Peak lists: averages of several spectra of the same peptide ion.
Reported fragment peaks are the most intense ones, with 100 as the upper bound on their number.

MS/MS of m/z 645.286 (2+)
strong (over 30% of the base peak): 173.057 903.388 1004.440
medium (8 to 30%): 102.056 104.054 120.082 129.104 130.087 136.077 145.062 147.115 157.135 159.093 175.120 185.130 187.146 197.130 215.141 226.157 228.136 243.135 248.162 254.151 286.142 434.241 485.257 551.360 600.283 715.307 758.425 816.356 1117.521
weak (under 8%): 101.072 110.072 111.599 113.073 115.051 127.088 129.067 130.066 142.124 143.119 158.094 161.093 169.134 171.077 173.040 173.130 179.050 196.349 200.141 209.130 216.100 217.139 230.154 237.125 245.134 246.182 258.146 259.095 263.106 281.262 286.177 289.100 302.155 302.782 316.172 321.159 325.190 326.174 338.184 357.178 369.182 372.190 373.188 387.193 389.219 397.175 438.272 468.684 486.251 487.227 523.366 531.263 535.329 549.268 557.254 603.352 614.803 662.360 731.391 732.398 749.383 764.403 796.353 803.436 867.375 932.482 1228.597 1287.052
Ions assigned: 175.120 [y1+ +R]; 338.184 [y2+ +Y]; 485.257 [y3+ +F]; 600.283 [y4+ +D]; 715.307 [y5+ +D]; 816.356 [y6+ +T]; 903.388 [y7+ +S]; 1004.440 [y8+ +T]; 1117.521 [y9+ +I]; 173.057 [b1+ +(+43.01)-E]; 286.142 [b2+ +I]; 387.193 [b3+ +T]; 158.094 [y1-NH3+]; 321.159 [y2-NH3+]; 369.182 [b3-H2O+]; 557.254 [b5-H2O+]; 145.062 [a1+]; 258.146 [a2+]; 187.146 [int. IT-CO]; 197.130 [int. IT-H2O]; 215.141 [int. IT]; 263.106 [int. DF]; 102.056 [E immonium]; 120.082 [F immonium]; 136.077 [Y immonium]
Match: (+43.01)-EITSTDDFYR [99%]
Mods: carbamylation on the N-terminus
Formula: C55H80N14O22
Bond coverage: 9 of 9
Order taken from the database: none

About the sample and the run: The sample was sourced from Escherichia coli. Fragmentation used: HCD.